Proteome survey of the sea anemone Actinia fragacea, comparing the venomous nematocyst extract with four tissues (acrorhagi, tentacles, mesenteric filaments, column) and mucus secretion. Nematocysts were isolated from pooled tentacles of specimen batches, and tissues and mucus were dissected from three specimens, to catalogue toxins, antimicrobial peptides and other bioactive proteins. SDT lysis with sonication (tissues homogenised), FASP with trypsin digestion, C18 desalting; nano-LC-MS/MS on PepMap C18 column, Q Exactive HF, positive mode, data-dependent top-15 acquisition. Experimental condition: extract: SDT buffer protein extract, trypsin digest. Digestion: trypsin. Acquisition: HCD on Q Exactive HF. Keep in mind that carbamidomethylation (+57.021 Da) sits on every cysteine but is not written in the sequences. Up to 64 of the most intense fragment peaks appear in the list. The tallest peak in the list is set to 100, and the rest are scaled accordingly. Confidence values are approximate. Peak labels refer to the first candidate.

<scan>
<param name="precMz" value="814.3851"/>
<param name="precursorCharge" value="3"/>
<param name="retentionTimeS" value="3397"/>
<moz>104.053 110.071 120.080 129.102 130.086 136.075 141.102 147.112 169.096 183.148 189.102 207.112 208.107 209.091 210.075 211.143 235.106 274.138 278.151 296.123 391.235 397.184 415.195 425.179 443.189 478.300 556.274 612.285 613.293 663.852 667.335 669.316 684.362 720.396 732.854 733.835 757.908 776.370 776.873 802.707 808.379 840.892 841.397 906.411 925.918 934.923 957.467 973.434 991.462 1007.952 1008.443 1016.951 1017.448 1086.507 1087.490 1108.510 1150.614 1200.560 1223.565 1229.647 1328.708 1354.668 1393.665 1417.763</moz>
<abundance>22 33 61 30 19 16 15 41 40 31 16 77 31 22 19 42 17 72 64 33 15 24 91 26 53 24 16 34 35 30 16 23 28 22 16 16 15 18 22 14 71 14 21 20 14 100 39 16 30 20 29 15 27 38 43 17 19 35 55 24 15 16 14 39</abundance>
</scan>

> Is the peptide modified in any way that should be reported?
Nope.

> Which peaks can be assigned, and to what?
| m/z | ion |
|---|---|
| 147.112 | y(1)+ |
| 278.151 | y(2)+ |
| 391.235 | y(3)+ |
| 957.467 | y(8)+ |
| 1086.507 | y(9)+ |
| 1223.565 | y(10)+ |
| 612.285 | y(10)++ |
| 1393.665 | y(12)+ |
| 732.854 | y(13)++ |
| 776.370 | y(14)++ |
| 840.892 | y(15)++ |
| 906.411 | y(16)++ |
| 934.923 | y(17)++ |
| 991.462 | y(18)++ |
| 1108.510 | y(20)++ |
| 129.102 | y(1)-H2O+ |
| 130.086 | y(1)-NH3+ |
| 925.918 | y(17)-H2O++ |
| 208.107 | b(2)-H2O+ |
| 209.091 | b(2)-NH3+ |
| 296.123 | b(3)-NH3+ |
| 443.189 | b(4)-NH3+ |
| 556.274 | b(5)-NH3+ |
| 613.293 | b(6)-NH3+ |
| 1087.490 | b(11)-H2O+ |
| 1200.560 | b(12)-H2O+ |
| 669.316 | b(13)-H2O++ |
| 733.835 | b(14)-H2O++ |
| 973.434 | b(18)-H2O++ |
| 1016.951 | b(19)-H2O++ |
| 1017.448 | b(19)-NH3++ |
| 808.379 | precursor-H2O+++ |
| 207.112 | internal SF-CO |
| 235.106 | internal SF |
| 104.053 | imm M |
| 110.071 | imm H |
| 120.080 | imm F |
| 136.075 | imm Y |
| 776.873 | y(14)++ iso1 |
| 841.397 | y(15)++ iso1 |

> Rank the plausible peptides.
1. QPSFLGMESAGIHETTYNSIMK, 0.99

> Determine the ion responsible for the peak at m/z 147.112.
m/z 147.112: y(1)+, the last residue (K), charge 1+.

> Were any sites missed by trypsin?
Count: 0.